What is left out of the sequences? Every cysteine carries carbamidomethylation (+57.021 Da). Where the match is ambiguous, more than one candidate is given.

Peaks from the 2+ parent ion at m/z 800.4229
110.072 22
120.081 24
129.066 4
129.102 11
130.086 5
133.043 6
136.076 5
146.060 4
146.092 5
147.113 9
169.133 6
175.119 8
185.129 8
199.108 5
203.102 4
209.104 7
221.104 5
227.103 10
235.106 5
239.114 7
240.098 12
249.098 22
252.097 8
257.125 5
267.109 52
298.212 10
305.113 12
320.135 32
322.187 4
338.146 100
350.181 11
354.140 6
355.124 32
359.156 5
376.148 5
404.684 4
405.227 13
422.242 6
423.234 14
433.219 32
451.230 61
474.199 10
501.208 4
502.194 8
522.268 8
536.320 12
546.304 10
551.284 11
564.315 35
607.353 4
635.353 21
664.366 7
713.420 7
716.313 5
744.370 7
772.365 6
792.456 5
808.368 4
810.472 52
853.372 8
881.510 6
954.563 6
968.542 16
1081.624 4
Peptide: QQDFISAPPVQEIK
How sure: 99%
Mods: none
Elemental formula: C72H114N18O23
Calculated mass: 1598.8304 Da
Error: +0.5 ppm
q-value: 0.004
Identified fragments: [(120.081, "imm. F"), (129.102, "y1-H2O"), (130.086, "y1-NH3"), (147.113, "y1"), (239.114, "b2-H2O"), (240.098, "b2-NH3"), (257.125, "b2"), (354.140, "b3-H2O"), (355.124, "b3-NH3"), (422.242, "internal PPVQ"), (501.208, "b4-H2O"), (502.194, "b4-NH3"), (551.284, "internal PPVQE"), (664.366, "internal PPVQEI"), (713.420, "y6"), (772.365, "b7-H2O"), (792.456, "y7-H2O"), (810.472, "y7"), (881.510, "y8"), (968.542, "y9"), (1081.624, "y10")]

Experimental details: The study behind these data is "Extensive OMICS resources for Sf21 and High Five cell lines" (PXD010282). The study's record names Spodoptera frugiperda and Trichoplusia ni. Digest: trypsin. The peak lists were processed by MaxQuant, which moves fragments of known charge to their 1+ m/z.